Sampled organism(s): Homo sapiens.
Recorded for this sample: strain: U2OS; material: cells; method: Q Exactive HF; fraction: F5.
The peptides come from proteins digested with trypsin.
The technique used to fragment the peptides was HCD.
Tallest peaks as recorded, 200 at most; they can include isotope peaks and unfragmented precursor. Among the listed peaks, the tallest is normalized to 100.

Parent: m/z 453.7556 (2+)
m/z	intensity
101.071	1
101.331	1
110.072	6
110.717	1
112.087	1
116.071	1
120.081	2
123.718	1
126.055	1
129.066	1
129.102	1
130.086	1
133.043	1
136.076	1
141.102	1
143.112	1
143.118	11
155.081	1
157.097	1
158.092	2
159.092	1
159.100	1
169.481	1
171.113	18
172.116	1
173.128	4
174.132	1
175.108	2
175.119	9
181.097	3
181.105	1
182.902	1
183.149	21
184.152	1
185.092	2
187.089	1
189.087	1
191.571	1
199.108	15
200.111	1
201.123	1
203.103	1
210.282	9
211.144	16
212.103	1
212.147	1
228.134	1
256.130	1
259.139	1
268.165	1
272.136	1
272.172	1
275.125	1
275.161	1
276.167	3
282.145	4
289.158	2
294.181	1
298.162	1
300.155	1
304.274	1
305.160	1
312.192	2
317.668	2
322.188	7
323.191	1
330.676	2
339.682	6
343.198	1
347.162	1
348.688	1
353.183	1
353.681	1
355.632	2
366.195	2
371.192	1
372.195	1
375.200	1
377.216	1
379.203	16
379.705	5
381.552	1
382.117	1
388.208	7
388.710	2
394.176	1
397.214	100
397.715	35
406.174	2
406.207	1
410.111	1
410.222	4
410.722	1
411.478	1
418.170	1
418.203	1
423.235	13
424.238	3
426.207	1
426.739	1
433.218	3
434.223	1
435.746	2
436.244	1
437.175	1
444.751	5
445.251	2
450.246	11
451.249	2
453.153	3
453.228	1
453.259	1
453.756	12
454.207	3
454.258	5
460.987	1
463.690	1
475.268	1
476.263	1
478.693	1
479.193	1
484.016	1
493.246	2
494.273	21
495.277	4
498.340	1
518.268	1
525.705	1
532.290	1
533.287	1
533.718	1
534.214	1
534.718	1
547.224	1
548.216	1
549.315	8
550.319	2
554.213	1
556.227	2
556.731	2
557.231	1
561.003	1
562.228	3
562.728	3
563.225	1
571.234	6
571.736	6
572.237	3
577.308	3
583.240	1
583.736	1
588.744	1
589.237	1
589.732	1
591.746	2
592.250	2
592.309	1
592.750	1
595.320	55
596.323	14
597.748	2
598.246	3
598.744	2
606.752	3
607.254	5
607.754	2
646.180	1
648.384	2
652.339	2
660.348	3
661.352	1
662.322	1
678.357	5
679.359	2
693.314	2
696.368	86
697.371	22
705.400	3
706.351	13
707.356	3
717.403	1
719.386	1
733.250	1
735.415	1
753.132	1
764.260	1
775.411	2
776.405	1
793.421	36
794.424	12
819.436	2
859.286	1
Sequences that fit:
#1 LPTTAFTR (prob. 0.99)
Modified residues: none | Formula: C41H67N11O12 | Error: -0.5 ppm | Cleavages seen: 7 of 7 | From protein: Probable helicase senataxin (SETX, Q7Z333) | Observed mass: 905.497 Da | Order not fixed by the main ion series: none
Identified fragments: 175.119 is y(1), 276.167 is y(2), 423.235 is y(3), 494.273 is y(4), 595.320 is y(5), 298.162 is y(5)(2+), 696.368 is y(6), 348.688 is y(6)(2+), 793.421 is y(7), 397.214 is y(7)(2+), 211.144 is b(2), 312.192 is b(3), 158.092 is y(1)-NH3, 259.139 is y(2)-NH3, 406.207 is y(3)-NH3, 476.263 is y(4)-H2O, 577.308 is y(5)-H2O, 289.158 is y(5)-H2O(2+), 678.357 is y(6)-H2O, 339.682 is y(6)-H2O(2+), 775.411 is y(7)-H2O, 388.208 is y(7)-H2O(2+), 294.181 is b(3)-H2O, 183.149 is a(2), 444.751 is parent-H2O(2+), 453.756 is parent(2+), 171.113 is internal PT-CO, 175.108 is internal TT-CO, 181.097 is internal PT-H2O, 185.092 is internal TT-H2O, 199.108 is internal PT, 203.103 is internal TT, 282.145 is internal PTT-H2O, 300.155 is internal PTT, 371.192 is internal PTTA, 112.087 is R-NH3 immonium, 120.081 is F immonium, 172.116 is internal PT-CO 13C, 184.152 is a(2) 13C, 200.111 is internal PT 13C, 212.147 is b(2) 13C, 388.710 is y(7)-H2O(2+) 13C, 397.715 is y(7)(2+) 13C, 424.238 is y(3) 13C, 445.251 is parent-H2O(2+) 13C, 454.258 is parent(2+) 13C, 495.277 is y(4) 13C, 596.323 is y(5) 13C, 679.359 is y(6)-H2O 13C, 697.371 is y(6) 13C, 794.424 is y(7) 13C